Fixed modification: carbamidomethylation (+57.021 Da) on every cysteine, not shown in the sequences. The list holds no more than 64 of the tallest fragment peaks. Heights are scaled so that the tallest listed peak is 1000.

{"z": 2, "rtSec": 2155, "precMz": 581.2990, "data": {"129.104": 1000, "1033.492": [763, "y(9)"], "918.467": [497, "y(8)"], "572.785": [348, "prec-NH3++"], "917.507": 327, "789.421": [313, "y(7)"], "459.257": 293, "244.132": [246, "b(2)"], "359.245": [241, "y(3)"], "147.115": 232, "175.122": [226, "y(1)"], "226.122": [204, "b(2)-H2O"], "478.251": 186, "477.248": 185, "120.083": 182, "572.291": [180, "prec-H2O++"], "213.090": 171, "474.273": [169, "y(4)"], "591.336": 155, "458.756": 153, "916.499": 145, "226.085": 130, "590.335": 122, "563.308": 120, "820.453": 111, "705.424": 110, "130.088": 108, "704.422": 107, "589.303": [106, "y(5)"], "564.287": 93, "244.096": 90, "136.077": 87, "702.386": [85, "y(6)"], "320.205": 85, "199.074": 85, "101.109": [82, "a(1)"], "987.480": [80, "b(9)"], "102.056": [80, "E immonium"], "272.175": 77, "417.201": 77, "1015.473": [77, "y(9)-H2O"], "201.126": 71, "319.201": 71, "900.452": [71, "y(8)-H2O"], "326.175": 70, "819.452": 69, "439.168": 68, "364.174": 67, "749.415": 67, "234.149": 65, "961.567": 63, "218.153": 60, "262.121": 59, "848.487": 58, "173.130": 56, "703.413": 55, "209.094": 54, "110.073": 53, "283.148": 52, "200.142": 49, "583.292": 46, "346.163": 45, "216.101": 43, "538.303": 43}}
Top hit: KN[Deamidated]ESLDDALR
Conf.: 99%
Share of listed intensity explained: 40%
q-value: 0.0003
From protein: Small ribosomal subunit protein bS21 (rpsU, A0A2R8A0P5)
Location: 8-17
Protein's organism: Carnobacterium divergens
Neutral mass: 1160.583 Da
Residues whose order the peaks leave open: A8-L9

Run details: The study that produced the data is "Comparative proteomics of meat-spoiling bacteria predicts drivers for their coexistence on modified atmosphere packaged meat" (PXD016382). Sample conditions: material: bacterial cells; medium: meat simulation medium; time: exponential growth phase. Digestion was done with trypsin. Run on Q Exactive HF-X, fragmented with HCD.